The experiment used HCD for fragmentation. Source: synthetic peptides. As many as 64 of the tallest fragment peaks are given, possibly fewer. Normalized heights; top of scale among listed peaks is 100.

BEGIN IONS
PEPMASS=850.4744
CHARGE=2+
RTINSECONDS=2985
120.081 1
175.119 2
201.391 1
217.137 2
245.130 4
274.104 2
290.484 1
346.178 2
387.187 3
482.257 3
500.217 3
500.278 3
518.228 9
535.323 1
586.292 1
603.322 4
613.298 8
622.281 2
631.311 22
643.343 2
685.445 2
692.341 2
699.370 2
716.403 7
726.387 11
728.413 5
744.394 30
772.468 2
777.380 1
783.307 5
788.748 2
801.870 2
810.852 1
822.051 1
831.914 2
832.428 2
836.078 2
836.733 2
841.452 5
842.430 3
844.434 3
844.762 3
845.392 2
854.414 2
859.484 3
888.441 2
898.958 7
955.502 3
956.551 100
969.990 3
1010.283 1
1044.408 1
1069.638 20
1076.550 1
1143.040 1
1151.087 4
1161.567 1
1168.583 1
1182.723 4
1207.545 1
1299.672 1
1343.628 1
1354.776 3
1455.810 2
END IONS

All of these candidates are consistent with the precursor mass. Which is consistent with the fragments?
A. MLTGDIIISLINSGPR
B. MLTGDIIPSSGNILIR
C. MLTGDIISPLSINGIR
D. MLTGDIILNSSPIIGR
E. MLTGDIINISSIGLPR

B, i.e. MLTGDIIPSSGNILIR. For the b and y ions, the match counts are 14 for A, 17 for B, 14 for C, 13 for D and 13 for E.

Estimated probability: 99%
Peak labels:
175.119  y1
217.137  a2
245.130  b2
274.104  internal TGD
346.178  b3
387.187  internal LTGD
500.217  b5-18
518.228  b5
535.323  y10^2+
603.322  a6
613.298  b6-18
631.311  b6
685.445  y6
716.403  a7
726.387  b7-18
728.413  y14^2+
744.394  b7
772.468  y7
841.452  b8
956.551  y9
1069.638  y10
1168.583  b12-18
1182.723  y11
1299.672  b13
1354.776  y13
1455.810  y14